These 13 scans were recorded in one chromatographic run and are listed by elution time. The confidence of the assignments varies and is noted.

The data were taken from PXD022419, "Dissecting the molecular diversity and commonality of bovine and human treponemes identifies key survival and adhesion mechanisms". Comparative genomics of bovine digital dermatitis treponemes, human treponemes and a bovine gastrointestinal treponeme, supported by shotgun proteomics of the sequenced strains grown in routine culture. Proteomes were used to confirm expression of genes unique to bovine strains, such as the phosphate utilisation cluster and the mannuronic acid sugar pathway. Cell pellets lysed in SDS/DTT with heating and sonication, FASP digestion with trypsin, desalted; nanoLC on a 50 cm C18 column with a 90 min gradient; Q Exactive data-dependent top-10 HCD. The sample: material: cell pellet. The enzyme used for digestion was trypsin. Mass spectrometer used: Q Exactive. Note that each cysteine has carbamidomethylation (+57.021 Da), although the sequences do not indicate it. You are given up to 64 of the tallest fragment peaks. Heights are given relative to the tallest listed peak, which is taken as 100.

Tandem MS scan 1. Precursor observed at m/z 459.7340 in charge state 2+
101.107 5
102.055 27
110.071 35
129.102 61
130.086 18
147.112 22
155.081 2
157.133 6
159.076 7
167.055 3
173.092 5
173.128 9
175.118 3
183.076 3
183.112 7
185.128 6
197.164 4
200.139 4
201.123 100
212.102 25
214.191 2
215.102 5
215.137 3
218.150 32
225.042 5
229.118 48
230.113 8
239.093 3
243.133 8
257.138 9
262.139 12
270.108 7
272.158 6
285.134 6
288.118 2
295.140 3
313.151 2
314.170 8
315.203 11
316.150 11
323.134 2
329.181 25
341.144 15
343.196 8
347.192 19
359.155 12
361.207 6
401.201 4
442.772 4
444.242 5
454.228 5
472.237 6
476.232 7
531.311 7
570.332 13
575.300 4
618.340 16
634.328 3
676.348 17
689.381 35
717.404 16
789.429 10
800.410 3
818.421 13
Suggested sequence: none found

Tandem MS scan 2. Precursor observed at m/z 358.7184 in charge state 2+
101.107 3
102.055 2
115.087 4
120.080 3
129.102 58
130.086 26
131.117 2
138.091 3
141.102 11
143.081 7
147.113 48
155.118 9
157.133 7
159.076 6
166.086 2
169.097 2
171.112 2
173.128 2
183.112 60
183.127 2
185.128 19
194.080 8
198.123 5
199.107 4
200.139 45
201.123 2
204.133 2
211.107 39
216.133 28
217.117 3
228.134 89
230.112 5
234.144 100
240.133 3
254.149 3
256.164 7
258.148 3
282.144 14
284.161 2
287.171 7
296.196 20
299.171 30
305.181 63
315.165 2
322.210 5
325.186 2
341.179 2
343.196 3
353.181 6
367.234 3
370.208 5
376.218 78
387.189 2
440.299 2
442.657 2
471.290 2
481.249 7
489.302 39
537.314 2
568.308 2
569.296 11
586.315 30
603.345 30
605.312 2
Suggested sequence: LNIAASK
P(correct): 0.98
Also possible: none found
Chemical formula: C31H57N9O10
Calculated monoisotopic mass: 715.4228 Da
Marked peaks: y1 at 147.113, y2 at 234.144, y3 at 305.181, y4 at 376.218, y5 at 489.302, y6 at 603.345, b2 at 228.134, y1-H2O at 129.102, y1-NH3 at 130.086, y2-H2O at 216.133, y2-NH3 at 217.117, y3-H2O at 287.171, y5-H2O at 471.290, y6-NH3 at 586.315, b2-NH3 at 211.107, a2 at 200.139, int AA-CO at 115.087, int AA at 143.081, int IA-CO at 157.133, int AS at 159.076, int IA at 185.128, int AAS at 230.112, int IAA at 256.164, int NIA at 299.171, int IAAS at 343.196, int NIAA at 370.208, immonium K at 101.107

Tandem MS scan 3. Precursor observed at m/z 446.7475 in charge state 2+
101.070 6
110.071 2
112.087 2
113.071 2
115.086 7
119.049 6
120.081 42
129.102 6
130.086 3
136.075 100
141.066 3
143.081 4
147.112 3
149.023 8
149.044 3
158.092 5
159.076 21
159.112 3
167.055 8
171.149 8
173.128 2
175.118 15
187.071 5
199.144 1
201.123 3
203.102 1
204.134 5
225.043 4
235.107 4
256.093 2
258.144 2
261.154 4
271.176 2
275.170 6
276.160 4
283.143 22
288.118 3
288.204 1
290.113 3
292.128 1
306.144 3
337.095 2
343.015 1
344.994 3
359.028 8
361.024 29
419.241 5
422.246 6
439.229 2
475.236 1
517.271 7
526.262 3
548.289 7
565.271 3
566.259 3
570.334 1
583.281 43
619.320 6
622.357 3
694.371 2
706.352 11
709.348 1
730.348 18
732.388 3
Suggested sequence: AAQSIFAGK
P(correct): 0.85
Also possible: none found
Chemical formula: C40H65N11O12
Calculated monoisotopic mass: 891.4814 Da
Marked peaks: y1 at 147.112, y2 at 204.134, y3 at 275.170, y6 at 622.357, b2 at 143.081, y1-H2O at 129.102, y1-NH3 at 130.086, y3-NH3 at 258.144, a2 at 115.086, immonium Q at 101.070, immonium F at 120.081
Looks chimeric with: YFGSYTR, 2+, precursor 447.21. Ions: y1 at 175.118, y3 at 439.229, y4 at 526.262, y5 at 583.281, y6 at 730.348

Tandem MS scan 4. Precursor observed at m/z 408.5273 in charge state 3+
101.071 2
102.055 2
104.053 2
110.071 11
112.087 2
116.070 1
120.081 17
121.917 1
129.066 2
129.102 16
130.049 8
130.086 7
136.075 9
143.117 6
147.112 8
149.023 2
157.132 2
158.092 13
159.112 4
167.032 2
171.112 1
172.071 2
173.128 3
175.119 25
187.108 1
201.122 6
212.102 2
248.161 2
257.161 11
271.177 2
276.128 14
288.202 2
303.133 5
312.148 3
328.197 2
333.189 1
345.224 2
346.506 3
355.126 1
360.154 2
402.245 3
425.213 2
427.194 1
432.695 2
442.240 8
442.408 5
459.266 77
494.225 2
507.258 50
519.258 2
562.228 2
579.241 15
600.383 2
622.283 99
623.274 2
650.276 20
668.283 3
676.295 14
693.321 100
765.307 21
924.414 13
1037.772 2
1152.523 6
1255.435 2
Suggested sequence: unassigned

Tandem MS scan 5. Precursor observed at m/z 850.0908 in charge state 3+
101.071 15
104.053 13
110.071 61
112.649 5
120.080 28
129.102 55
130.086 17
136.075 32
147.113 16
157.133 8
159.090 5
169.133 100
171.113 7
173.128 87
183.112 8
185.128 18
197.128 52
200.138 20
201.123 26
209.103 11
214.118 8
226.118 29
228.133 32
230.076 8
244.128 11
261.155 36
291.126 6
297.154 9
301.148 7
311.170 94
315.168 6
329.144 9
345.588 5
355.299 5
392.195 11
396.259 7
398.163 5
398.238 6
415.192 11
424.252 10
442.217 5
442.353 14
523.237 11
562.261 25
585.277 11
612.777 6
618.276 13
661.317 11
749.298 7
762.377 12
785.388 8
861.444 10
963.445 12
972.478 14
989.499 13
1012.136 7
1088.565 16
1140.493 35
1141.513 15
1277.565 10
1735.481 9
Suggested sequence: TVPVNLSLGGYAVHPYEVEMMNK
P(correct): 0.90
Also possible: none found
Chemical formula: C114H178N28O34S2
Calculated monoisotopic mass: 2547.2502 Da
Marked peaks: y1 at 147.113, y2 at 261.155, y3 at 392.195, y4 at 523.237, y9 at 1140.493, y10 at 1277.565, b2 at 201.123, y1-H2O at 129.102, y1-NH3 at 130.086, y2-NH3 at 244.128, b2-H2O at 183.112, a2 at 173.128, int LGG at 228.133, int NLS-H2O at 297.154, int PVN at 311.170, int NLS at 315.168, int PVNL at 424.252, int PYEVE at 618.276, immonium M at 104.053, immonium H at 110.071, immonium Y at 136.075

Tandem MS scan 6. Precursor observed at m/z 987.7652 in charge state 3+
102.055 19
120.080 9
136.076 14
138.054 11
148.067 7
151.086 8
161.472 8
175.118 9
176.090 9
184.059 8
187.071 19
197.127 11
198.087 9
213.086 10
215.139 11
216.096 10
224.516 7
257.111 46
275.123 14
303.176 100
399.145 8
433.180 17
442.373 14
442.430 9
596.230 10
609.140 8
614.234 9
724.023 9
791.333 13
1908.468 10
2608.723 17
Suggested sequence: unassigned

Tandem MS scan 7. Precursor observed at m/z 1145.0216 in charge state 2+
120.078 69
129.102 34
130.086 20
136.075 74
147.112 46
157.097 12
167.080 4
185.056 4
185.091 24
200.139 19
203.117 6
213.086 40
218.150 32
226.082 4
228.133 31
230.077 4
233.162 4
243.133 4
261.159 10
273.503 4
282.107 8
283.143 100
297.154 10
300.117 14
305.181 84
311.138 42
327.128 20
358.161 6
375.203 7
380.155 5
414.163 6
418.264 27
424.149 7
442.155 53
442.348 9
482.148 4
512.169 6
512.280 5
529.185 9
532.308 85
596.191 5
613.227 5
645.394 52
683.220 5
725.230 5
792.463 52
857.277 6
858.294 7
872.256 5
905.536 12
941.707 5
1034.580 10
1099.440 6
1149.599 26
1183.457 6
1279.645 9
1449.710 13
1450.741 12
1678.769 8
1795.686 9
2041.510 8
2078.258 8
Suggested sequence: no confident match
Several fragments fit a peptide of similar m/z: YFSPDNDGNEDELFINLSAK, 2+, precursor 1144.52. Ions: y1 at 147.112, y2 at 218.150, y3 at 305.181, b2 at 311.138, y4 at 418.264, y5 at 532.308, y6 at 645.394, y7 at 792.463

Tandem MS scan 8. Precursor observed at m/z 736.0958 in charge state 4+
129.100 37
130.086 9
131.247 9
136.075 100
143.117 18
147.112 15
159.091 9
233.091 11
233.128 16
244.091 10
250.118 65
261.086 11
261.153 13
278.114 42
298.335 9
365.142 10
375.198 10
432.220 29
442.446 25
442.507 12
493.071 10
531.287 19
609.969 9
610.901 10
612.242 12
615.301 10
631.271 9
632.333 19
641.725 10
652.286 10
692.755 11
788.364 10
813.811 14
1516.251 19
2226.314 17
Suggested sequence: unassigned

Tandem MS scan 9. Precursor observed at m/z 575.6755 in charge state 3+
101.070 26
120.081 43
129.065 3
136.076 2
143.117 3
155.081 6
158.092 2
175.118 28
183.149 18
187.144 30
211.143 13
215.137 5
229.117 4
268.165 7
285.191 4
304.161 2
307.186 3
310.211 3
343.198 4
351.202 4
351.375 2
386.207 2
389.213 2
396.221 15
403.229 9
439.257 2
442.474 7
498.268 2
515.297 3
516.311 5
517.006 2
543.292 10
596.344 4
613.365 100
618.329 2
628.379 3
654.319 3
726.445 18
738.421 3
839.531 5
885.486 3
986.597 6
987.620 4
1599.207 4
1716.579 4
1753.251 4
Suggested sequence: TLQPGLQFIIPIVER picked at isotope +1
P(correct): 0.90
Also possible: none found
Chemical formula: C81H134N20O21
Calculated monoisotopic mass: 1723.0032 Da
Marked peaks: y1 at 175.118, y2 at 304.161, y3 at 403.229, y4 at 516.311, y5 at 613.365, y5^2 at 307.186, y6 at 726.445, y7 at 839.531, y8 at 986.597, b2 at 215.137, b3 at 343.198, b8 at 885.486, y1-NH3 at 158.092, y5-NH3 at 596.344, a2 at 187.144, int PG at 155.081, int IP-CO at 183.149, int IP at 211.143, int VE at 229.117, int PGL at 268.165, int PIV at 310.211, int LQF at 389.213, int LQPG at 396.221, int PIVE at 439.257, int PGLQF at 543.292, immonium Q at 101.070, immonium F at 120.081

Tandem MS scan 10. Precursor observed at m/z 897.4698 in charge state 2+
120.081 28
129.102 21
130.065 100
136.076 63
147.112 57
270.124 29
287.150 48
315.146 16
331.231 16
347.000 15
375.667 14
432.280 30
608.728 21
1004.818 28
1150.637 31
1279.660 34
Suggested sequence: QWTVEEYEALLTALK
P(correct): 0.90
Also possible: none found
Chemical formula: C83H128N18O26
Calculated monoisotopic mass: 1792.9247 Da
Marked peaks: y1 at 147.112, y3 at 331.231, y4 at 432.280, y10 at 1150.637, y11 at 1279.660, b2 at 315.146, y1-H2O at 129.102, a2 at 287.150, immonium Y at 136.076

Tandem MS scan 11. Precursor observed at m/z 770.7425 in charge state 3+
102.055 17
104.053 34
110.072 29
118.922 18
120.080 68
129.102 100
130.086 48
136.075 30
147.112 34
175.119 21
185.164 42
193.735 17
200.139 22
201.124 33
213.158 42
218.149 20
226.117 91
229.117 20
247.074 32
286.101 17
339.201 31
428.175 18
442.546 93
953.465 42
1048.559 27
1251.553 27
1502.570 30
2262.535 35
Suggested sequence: unidentified

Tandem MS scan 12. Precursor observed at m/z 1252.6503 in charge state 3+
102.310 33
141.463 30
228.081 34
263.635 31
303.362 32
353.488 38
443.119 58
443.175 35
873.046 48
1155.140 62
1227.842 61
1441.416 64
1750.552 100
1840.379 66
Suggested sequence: not identified

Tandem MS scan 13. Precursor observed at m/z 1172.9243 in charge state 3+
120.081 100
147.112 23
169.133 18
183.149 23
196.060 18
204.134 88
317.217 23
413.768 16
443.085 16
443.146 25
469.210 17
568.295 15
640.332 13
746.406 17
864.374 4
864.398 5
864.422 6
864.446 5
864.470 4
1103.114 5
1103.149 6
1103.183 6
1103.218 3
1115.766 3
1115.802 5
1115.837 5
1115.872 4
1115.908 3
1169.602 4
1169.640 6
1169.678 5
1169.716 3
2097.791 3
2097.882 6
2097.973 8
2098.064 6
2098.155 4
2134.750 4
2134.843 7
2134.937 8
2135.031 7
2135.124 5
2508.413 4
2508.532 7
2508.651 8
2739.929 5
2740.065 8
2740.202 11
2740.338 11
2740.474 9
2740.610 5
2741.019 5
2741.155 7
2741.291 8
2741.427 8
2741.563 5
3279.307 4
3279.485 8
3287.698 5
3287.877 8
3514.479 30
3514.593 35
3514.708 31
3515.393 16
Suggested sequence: no confident match